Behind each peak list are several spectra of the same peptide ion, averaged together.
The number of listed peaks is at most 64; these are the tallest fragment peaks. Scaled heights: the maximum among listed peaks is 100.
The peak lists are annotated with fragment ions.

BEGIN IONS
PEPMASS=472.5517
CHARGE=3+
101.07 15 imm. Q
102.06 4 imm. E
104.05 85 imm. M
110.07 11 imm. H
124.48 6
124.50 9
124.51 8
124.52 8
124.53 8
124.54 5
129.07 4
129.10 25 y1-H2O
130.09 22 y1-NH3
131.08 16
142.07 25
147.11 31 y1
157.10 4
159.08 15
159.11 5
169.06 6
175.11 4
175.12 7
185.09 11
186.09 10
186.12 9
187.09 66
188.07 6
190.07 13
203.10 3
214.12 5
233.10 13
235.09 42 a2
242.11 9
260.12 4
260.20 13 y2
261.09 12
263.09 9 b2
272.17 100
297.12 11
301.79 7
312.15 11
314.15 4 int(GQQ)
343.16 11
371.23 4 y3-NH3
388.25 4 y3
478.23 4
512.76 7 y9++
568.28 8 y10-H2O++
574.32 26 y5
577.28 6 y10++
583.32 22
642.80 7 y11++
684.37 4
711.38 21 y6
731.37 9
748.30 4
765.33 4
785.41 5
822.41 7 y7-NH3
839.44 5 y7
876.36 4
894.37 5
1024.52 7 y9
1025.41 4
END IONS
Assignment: MMEGQQHGEQLK
Confidence: 99%
PTMs: none; Chemical formula: C57H94N18O20S2; Calculated monoisotopic mass: 1414.6333 Da; Organism: Escherichia coli; Residues the ladder does not order: G4-Q5, G8-E9

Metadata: Sample source (organism): Escherichia coli. The fragments were produced by HCD.